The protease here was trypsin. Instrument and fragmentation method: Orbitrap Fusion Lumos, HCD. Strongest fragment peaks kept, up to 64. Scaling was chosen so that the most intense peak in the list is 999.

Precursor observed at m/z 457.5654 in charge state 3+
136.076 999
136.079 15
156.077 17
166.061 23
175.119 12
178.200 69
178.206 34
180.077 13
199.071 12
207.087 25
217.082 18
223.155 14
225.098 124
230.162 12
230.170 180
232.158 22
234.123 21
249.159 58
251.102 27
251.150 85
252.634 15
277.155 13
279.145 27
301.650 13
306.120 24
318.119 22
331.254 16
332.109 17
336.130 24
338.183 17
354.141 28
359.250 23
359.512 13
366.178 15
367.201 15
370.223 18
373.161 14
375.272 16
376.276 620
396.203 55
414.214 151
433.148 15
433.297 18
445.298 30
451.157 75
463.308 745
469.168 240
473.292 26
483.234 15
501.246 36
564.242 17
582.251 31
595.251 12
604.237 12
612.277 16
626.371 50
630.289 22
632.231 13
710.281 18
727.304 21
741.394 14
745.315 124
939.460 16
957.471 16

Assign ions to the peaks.
y1	376.276
y2	463.308
y2^2+	232.158
y3	626.371
y4	741.394
y6	957.471
b2	277.155
b3	414.214
b4	501.246
b5	630.289
b6	745.315
b6^2+	373.161
y1-NH3	359.250
y2-H2O	445.298
y2-H2O^2+	223.155
y6-H2O	939.460
b3-H2O	396.203
b4-H2O	483.234
b5-H2O	612.277
b6-H2O	727.304
a2	249.159
internal SE-H2O	199.071
internal HS-H2O	207.087
internal SE	217.082
internal HS	225.098
internal YS	251.102
internal IH	251.150
internal SED	332.109
internal HSE-H2O	336.130
internal IHS	338.183
internal HSE	354.141
internal HSED	469.168
immonium Y	136.076
tag ion	230.170

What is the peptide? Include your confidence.
YIHSEDYSK(tmt) [confident, 99%]

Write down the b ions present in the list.
b2, b3, b4, b5 and b6.

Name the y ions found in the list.
y1, y2, y3, y4 and y6.

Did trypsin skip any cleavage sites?
Zero.